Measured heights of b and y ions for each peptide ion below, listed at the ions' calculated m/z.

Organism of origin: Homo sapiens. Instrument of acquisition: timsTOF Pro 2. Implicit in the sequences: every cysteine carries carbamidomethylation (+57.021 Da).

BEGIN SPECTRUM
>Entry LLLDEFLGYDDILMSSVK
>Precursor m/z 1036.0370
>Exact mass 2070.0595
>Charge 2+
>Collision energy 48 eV
     peak_mz    Rel. Int.   annotation
======================================
    246.1812          100           y2
    333.2133           45           y3
    455.2864           68           b4
    551.2858           50           y5
    584.3290           55           b5
    664.3698           91           y6
    731.3974           39           b6
    844.4815           45           b7
    892.4808           44           y8
    901.5029           25           b8
   1007.5078           54           y9
   1064.5663           68           b9
   1170.5710           54          y10
   1227.5925           39          y11
   1294.6201           80          b11
   1340.6766           49          y12
   1487.7450           29          y13
END SPECTRUM

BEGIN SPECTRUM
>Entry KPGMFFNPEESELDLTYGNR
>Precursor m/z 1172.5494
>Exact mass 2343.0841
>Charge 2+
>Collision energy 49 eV
     peak_mz    Rel. Int.   annotation
======================================
    414.2169           32           b4
    509.2467           82           y4
    561.2853           82           b5
    708.3538           37           b6
    723.3784           62           y6
    822.3967           46           b7
    838.4053           87           y7
    951.4894           66           y8
   1080.5320          100           y9
END SPECTRUM

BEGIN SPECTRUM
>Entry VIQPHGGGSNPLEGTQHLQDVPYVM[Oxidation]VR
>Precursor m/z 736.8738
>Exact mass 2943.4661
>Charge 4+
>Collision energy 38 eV
     peak_mz    Rel. Int.   annotation
======================================
    342.1809            9         y5++
    390.7073           52         y6++
    520.2912           33           y4
    561.7842            9         y9++
    575.3300           41           b5
    579.3067           55        b12++
    618.3263           41        y10++
    632.3515           38           b6
    683.3545           38           y5
    686.8557           22        y11++
    689.3729           43           b7
    746.3944           37           b8
    780.4073           64           y6
    801.4089           28        y13++
    829.9196           88        y14++
    833.4265           37           b9
    879.4757           38           y7
    894.4409          100        y15++
    911.9634           48        b18++
    947.4694           91          b10
    950.9829           56        y16++
    994.5026           36           y8
    999.5093           37        y17++
   1033.5061           58        b20++
   1122.5612           13           y9
   1128.5575           35        y20++
   1157.6062           23          b12
   1372.7042           38          y11
END SPECTRUM

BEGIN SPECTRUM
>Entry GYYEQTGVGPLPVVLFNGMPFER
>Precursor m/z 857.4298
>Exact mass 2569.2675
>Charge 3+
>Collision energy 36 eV
     peak_mz    Rel. Int.   annotation
======================================
    499.2317           62         y8++
    513.1980           41           b4
    548.2827          100           y4
    605.3079            6        y10++
    641.2566           56           b5
    679.3232           46           y5
    703.3685           53        y12++
    736.3447           49           y6
    742.3043           25           b6
    799.3257           38           b7
    836.9476           43        y15++
    850.3876           38           y7
    886.4818           43        y16++
    898.3941           96           b8
    914.9926           38        y17++
    955.4156           33           b9
    965.5164           36        y18++
    997.4560           45           y8
   1110.5400           34           y9
   1165.5524           49          b11
   1361.6736           21          b13
   1405.7296           33          y12
   1460.7421            6          b14
END SPECTRUM

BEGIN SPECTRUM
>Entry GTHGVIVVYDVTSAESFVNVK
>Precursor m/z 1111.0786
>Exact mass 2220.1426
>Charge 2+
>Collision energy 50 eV
     peak_mz    Rel. Int.   annotation
======================================
    296.1353           55           b3
    353.1568           54           b4
    360.2242           74           y3
    452.2252           77           b5
    565.3093           94           b6
    664.3777           70           b7
    693.3930           63           y6
    763.4461           66           b8
    926.5095          100           b9
    980.5048           90           y9
   1041.5364           69          b10
   1081.5524           90          y10
   1140.6047           58          b11
   1180.6208           72          y11
   1295.6478           56          y12
END SPECTRUM